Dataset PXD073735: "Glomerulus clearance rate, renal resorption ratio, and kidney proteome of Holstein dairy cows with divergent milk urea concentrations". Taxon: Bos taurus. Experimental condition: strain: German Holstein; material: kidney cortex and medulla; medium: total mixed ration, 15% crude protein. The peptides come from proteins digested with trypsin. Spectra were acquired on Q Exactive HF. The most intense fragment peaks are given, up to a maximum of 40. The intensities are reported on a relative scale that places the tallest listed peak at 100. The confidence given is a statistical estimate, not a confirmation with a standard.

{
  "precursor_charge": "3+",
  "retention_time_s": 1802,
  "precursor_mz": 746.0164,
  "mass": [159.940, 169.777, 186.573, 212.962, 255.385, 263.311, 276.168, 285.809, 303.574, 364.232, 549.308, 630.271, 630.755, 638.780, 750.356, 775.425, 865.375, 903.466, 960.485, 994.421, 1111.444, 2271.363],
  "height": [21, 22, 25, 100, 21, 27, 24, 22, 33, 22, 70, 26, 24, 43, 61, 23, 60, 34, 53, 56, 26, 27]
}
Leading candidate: ILHANPEQGPGQEDSNC(+71.04)VTR - 0.90
Modifications: propionamide on C17; Formula: C91H146N30O34S; Precursor error: -2.9 ppm; Explained intensity: 55%; Backbone bonds with an ion: 8 of 19; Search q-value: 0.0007; Organism: Bos taurus; Observed mass: 2235.027 Da; Termini: one end was not made by the enzyme
Labelled peaks:
mz,ion
276.168,y2
364.232,b3
549.308,b5
630.271,y11-NH3²⁺
638.780,y11²⁺
750.356,y6
865.375,y7
903.466,b8
960.485,b9
994.421,y8